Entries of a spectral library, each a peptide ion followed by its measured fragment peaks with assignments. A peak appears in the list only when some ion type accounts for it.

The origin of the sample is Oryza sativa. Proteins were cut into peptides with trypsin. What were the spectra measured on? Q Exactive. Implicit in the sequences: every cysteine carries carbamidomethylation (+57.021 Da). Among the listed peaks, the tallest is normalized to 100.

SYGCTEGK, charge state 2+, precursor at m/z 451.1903
129.103:10 "y1-H2O" / 133.043:2 "immonium C(cam)" / 136.076:26 "immonium Y" / 147.113:4 "y1" / 186.124:2 "y2-H2O" / 204.135:16 "y2" / 218.059:4 "GC internal" / 223.108:100 "a2" / 231.098:2 "TE internal" / 251.103:6 "b2"
288.117:1 "TEG internal" / 315.166:6 "y3-H2O" / 319.108:1 "GCT internal" / 333.178:4 "y3" / 416.216:2 "y4-H2O" / 434.227:6 "y4" / 594.260:4 "y5" / 651.278:35 "y6" / 814.340:1 "y7"
Chance of being right: 99%

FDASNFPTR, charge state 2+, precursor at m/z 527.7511
120.081:100 "immonium F" / 175.119:7 "y1" / 235.107:24 "a2" / 263.102:37 "b2" / 356.194:6 "y3-NH3" / 373.218:25 "y3" / 520.287:15 "y4" / 721.357:27 "y6" / 792.401:33 "y7" / 907.417:19 "y8"
Chance of being right: 99%

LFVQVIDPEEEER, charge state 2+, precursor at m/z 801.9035
101.072:3 "immonium Q" / 120.081:23 "immonium F" / 175.119:13 "y1" / 200.139:6 "VQ-CO internal" / 213.159:2 "VI internal" / 219.149:3 "FV-CO internal" / 228.134:37 "VQ internal" / 229.118:3 "ID internal" / 233.165:40 "a2" / 247.144:4 "FV internal"
261.160:60 "b2" / 304.160:7 "y2" / 327.201:11 "VQV internal" / 341.215:2 "QVI internal" / 360.228:10 "b3" / 375.201:9 "FVQ internal" / 433.206:4 "y3" / 488.284:9 "b4" / 562.248:2 "y4" / 587.354:3 "b5"
788.342:100 "y6" / 903.368:25 "y7" / 1016.448:29 "y8" / 1115.520:21 "y9" / 1226.540:8 "y10-NH3" / 1243.562:12 "y10" / 1342.641:3 "y11"
Chance of being right: 99%

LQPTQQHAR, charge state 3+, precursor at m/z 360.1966
101.071:3 "immonium Q" / 110.072:100 "immonium H" / 171.113:10 "PT-CO internal" / 175.119:18 "y1" / 199.108:4 "PT internal" / 225.124:10 "b2-NH3" / 242.149:10 "b2" / 246.157:5 "y2" / 311.659:3 "y5-NH3^2" / 370.695:11 "y6^2"
383.215:18 "y3" / 419.220:4 "y7^2" / 511.274:5 "y4" / 639.330:18 "y5" / 740.376:18 "y6"
Chance of being right: 99%